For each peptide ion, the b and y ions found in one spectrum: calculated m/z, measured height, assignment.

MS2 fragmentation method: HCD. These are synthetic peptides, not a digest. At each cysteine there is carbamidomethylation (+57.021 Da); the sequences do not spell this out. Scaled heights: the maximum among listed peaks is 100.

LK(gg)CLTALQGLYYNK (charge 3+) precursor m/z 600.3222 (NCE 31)
147.11: 9% "y1"
261.16: 27% "y2"
294.14: 1% "y4^2"
350.69: 2% "y5^2"
356.23: 7% "b2"
365.70: 11% "b5^2"
401.22: 13% "b6^2"
424.22: 32% "y3"
443.23: 4% "y7^2"
457.76: 3% "b7^2"
499.77: 3% "y8^2"
516.26: 9% "b3"
521.79: 2% "b8^2"
550.30: 7% "b9^2"
587.28: 39% "y4"
629.34: 9% "b4"
700.37: 14% "y5"
730.39: 11% "b5"
757.39: 100% "y6"
801.43: 77% "b6"
843.44: 2% "y13^2"
885.45: 37% "y7"
914.51: 17% "b7"
998.53: 10% "y8"
1042.57: 1% "b8"
1069.57: 5% "y9"
1099.59: 3% "b9"
1170.62: 2% "y10"

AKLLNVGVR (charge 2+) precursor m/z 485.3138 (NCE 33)
175.12: 7% "y1"
200.14: 31% "b2"
313.22: 15% "b3"
331.21: 9% "y3"
426.31: 3% "b4"
430.28: 8% "y4"
449.80: 18% "y8^2"
544.32: 34% "y5"
657.40: 63% "y6"
770.49: 100% "y7"

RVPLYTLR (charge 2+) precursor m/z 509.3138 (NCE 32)
175.12: 85% "y1"
256.18: 20% "b2"
288.20: 5% "y2"
381.73: 19% "y6^2"
389.25: 3% "y3"
466.31: 16% "b4"
552.31: 9% "y4"
629.38: 22% "b5"
665.40: 6% "y5"
730.42: 23% "b6"
762.45: 100% "y6"
843.51: 32% "b7"
861.52: 48% "y7"

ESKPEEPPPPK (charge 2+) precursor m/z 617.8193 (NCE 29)
147.11: 2% "y1"
217.08: 7% "b2"
244.17: 10% "y2"
341.22: 13% "y3"
345.18: 5% "b3"
399.19: 8% "b7^2"
438.27: 6% "y4"
445.73: 6% "y8^2"
447.71: 4% "b8^2"
496.24: 3% "b9^2"
509.78: 30% "y9^2"
535.32: 30% "y5"
664.37: 5% "y6"
700.31: 13% "b6"
793.41: 3% "y7"
797.37: 4% "b7"
890.46: 100% "y8"
894.42: 4% "b8"
991.47: 5% "b9"
1018.56: 6% "y9"

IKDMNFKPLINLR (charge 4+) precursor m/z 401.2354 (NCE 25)
175.12: 14% "y1"
201.63: 2% "y3^2"
242.19: 4% "b2"
258.17: 1% "y4^2"
288.20: 22% "y2"
301.65: 1% "b5^2"
357.21: 3% "b3"
363.24: 7% "y6^2"
402.25: 100% "y3"
427.28: 4% "y7^2"
487.76: 5% "b8^2"
488.25: 6% "b4"
496.95: 16% "y12^3"
500.82: 1% "y8^2"
515.33: 10% "y4"
544.30: 43% "b9^2"
557.84: 3% "y9^2"
600.84: 2% "b10^2"
602.30: 3% "b5"
628.41: 2% "y5"
680.87: 3% "y11^2"
725.47: 17% "y6"
749.37: 7% "b6"
877.46: 5% "b7"
974.51: 5% "b8"

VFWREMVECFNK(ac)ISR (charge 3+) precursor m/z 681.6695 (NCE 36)
175.12: 33% "y1"
247.14: 7% "b2"
262.15: 52% "y2"
330.20: 3% "y5^2"
375.24: 40% "y3"
545.34: 44% "y4"
589.32: 8% "b4"
659.38: 93% "y5"
718.37: 32% "b5"
805.89: 13% "y12^2"
806.45: 78% "y6"
849.41: 83% "b6"
898.93: 100% "y13^2"
948.48: 41% "b7"
966.48: 69% "y7"
972.47: 57% "y14^2"
1077.52: 61% "b8"
1095.53: 54% "y8"
1194.59: 13% "y9"
1237.55: 12% "b9"

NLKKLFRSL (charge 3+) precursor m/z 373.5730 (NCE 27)
132.10: 2% "y1"
219.13: 3% "y2"
228.13: 5% "b2"
261.66: 2% "y4^2"
299.21: 2% "b5^2"
318.20: 5% "y5^2"
356.23: 2% "b3"
375.24: 15% "y3"
382.24: 16% "y6^2"
446.29: 100% "y7^2"
450.79: 2% "b7^2"
484.32: 3% "b4"
502.83: 68% "y8^2"
522.30: 79% "y4"
635.39: 61% "y5"
763.48: 39% "y6"
891.58: 2% "y7"

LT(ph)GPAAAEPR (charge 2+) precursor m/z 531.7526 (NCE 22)
175.12: 9% "y1"
272.17: 92% "y2"
295.11: 45% "b2"
356.19: 28% "y7^2"
384.70: 45% "y8^2"
401.21: 39% "y3"
472.25: 99% "y4"
475.21: 7% "y9^2"
520.22: 12% "b5"
543.29: 50% "y5"
591.25: 13% "b6"
614.33: 10% "y6"
662.29: 7% "b7"
711.38: 46% "y7"
768.40: 100% "y8"
791.33: 18% "b8"
949.41: 10% "y9"

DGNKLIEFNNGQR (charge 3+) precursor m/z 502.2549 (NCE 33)
173.06: 4% "b2"
175.12: 54% "y1"
287.10: 9% "b3"
360.20: 61% "y3"
415.19: 30% "b4"
474.24: 78% "y4"
528.28: 94% "b5"
588.28: 100% "y5"
641.36: 42% "b6"
735.35: 56% "y6"
770.40: 42% "b7"
864.40: 25% "y7"

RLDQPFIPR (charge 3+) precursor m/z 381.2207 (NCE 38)
136.59: 2% "y2^2"
175.12: 43% "y1"
270.19: 9% "b2"
272.17: 62% "y2"
315.19: 3% "y5^2"
385.22: 100% "b3"
513.28: 52% "b4"
532.32: 40% "y4"
629.38: 15% "y5"
757.40: 2% "b6"